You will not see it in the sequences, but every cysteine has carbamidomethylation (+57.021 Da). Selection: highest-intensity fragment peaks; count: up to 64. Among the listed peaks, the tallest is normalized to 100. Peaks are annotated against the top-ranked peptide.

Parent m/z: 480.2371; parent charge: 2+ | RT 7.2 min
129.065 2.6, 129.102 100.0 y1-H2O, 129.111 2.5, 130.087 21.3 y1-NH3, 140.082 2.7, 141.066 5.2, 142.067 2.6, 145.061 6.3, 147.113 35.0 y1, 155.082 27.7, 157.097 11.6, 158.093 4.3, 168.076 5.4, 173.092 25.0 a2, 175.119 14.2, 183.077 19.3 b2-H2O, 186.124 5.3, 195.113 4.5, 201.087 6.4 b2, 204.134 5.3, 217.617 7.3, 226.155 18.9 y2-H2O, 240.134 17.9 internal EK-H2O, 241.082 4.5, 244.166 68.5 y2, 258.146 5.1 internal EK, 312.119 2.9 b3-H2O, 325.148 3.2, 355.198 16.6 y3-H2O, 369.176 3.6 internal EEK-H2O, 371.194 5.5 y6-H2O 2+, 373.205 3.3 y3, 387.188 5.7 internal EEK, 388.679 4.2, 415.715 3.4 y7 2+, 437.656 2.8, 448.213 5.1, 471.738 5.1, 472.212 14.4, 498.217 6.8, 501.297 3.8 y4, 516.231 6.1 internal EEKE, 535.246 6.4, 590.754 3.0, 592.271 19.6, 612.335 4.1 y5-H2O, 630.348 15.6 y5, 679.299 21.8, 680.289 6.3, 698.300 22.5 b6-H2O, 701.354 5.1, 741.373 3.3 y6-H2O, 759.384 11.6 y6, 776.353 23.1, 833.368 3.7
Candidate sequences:
- EAEEKEPK - 99%
Mods: none
Matched intensity: 64%
Cleavages seen: 7 of 7
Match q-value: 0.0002
Protein match: Golgi apparatus protein 1 (Glg1, Q61543)

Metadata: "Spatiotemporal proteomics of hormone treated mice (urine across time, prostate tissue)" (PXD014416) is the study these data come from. Sampled organism(s): Mus musculus. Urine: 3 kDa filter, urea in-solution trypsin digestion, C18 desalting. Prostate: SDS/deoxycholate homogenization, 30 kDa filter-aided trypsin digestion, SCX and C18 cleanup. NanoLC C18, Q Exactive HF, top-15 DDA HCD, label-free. Conditions of this sample: material: prostate; treatment: untreated; time: 8 weeks. Proteolytic enzyme: trypsin. Peptide fragmentation: HCD.